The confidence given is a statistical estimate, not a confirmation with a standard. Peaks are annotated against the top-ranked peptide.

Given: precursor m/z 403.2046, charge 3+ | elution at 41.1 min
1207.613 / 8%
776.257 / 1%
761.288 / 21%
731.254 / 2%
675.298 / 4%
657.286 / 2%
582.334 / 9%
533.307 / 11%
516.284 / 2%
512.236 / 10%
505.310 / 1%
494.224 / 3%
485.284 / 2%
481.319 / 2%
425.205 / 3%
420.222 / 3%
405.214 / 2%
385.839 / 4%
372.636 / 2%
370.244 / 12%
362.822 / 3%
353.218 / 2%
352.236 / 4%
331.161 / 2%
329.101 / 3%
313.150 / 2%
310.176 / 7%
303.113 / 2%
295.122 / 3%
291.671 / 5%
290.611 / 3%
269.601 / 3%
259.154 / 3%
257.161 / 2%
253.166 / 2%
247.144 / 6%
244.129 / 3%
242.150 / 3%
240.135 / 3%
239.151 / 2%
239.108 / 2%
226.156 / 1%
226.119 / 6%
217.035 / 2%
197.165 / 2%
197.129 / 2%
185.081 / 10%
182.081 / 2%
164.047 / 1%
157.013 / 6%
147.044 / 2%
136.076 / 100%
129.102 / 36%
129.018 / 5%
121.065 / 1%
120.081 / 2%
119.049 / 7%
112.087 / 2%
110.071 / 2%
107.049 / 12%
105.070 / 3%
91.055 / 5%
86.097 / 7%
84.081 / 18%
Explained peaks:
84.081 → K-17 immonium
86.097 → L/I immonium
120.081 → b2-18(2+)
136.076 → Y immonium
182.081 → y1
239.151 → b2-18
240.135 → b2-17
242.150 → int. QI
244.129 → int. DK
257.161 → b2
310.176 → y2
313.150 → int. SDK-18
331.161 → int. SDK
352.236 → b3-18
353.218 → b3-17
370.244 → b3
405.214 → int. QIY
425.205 → y3
494.224 → y4-18
505.310 → a4
512.236 → y4
516.284 → b4-17
533.307 → b4
657.286 → y5-18
675.298 → y5
Candidates, best first:
* KQIYYSDKY	99%
Molecular formula: C57H82N12O17 | Calculated monoisotopic mass: 1206.5921 Da | Mass error: -0.1 ppm | Intensity explained: 52% | Cleavages seen: 7 of 8 | Precursor neutral mass: 1206.592 Da

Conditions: This one is from Homo sapiens. Sample details: extract: MHC class I immunoprecipitated peptides. Keep in mind that nobody digested this sample with a protease before measuring it. The data come from orbitrap.